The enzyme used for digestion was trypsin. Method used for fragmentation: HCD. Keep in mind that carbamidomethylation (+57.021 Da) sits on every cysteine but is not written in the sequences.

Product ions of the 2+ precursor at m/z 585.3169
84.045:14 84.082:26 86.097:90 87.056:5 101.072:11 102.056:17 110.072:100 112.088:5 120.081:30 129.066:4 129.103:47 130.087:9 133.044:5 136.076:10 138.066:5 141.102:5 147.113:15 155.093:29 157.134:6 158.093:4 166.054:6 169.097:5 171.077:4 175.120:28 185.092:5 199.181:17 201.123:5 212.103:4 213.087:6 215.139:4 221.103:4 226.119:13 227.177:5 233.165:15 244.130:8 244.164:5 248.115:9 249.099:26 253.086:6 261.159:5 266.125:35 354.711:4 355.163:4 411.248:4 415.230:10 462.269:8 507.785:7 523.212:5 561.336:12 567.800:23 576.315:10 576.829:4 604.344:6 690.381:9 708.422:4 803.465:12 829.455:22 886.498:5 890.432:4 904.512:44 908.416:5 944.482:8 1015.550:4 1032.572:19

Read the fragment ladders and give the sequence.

Precursor record: m/z 585.3169 | charge 2+ | neutral mass 1168.619 Da.

For the y series, read from the C-terminus and start from water plus a proton (19.018):
y1 175.120: +156.102 = R
y? 462.269: +287.149 = a gap (could be M + R, in either order)
y? 561.336: +99.067 = V
y? 690.381: +129.045 = E
y? 803.465: +113.084 = L/I
y? 904.512: +101.047 = T
y? 1032.572: +128.060 = Q
Gap from the last y ion to MH+: 137.05 = H

These singly charged ions give only part of the sequence: HQTLEV[287.149]R. Each L may be isoleucine.

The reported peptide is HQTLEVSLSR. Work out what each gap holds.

287.149: SLS, 287.148 by calculation
Its calculated mass is 1168.620 Da, and the precursor gives 1168.619.

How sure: 99%
Fragment annotation:
84.045 E-H2O immonium
86.097 L/I immonium
101.072 Q immonium
102.056 E immonium
110.072 H immonium
112.088 R-NH3 immonium
158.093 y1-NH3
175.120 y1
201.123 int(SL)
215.139 int(TL)
248.115 b2-H2O
249.099 b2-NH3
266.125 b2
462.269 y4
507.785 y9-H2O²⁺
561.336 y5
576.315 p-H2O²⁺
690.381 y6
803.465 y7
886.498 y8-H2O
904.512 y8
1015.550 y9-NH3
1032.572 y9